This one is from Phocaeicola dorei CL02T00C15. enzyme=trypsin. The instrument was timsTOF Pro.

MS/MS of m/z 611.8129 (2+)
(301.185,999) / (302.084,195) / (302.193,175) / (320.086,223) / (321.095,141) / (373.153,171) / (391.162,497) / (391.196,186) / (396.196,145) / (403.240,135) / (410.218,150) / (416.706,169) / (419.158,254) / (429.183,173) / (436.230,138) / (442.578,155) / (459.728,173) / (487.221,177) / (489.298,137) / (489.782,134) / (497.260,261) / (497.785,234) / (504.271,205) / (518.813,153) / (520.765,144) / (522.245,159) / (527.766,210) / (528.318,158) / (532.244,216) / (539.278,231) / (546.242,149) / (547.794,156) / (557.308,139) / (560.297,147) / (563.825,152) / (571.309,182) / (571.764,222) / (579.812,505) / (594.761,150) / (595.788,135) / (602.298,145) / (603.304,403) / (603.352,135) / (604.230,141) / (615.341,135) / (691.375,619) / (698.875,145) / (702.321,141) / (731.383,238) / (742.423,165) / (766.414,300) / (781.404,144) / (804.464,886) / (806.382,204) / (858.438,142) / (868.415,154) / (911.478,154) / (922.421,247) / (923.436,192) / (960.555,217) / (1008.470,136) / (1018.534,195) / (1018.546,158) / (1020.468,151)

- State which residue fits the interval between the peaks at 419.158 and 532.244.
  For a gap of 113.086, the match is leucine or isoleucine (L/I), with residue mass 113.084.

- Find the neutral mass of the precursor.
  By the relation M = (m/z − 1.00728) × 2, M is 1221.611 Da.

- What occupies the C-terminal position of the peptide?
  K (lysine).

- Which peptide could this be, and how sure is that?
    M[+15.9949]DGVIYNIPGK - 99%

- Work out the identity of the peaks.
  301.185 y3, 528.318 y5, 691.375 y6, 804.464 y7, 960.555 y9, 320.086 b3, 419.158 b4, 532.244 b5, 922.421 b8, 302.084 b3-H2O, 858.438 b8-CH4SO, 391.162 a4, 579.812 p-CH4SO²⁺, 603.304 p-NH3²⁺, 391.196 internal IYN

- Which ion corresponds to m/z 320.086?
  The peak at m/z 320.086 is the ion b3, which here means the first 3 residues (MDG), charge 1+.

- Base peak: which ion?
  The peak at m/z 301.185 is y3: the last 3 residues (PGK), charge 1+.

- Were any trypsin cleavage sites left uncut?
  None were missed.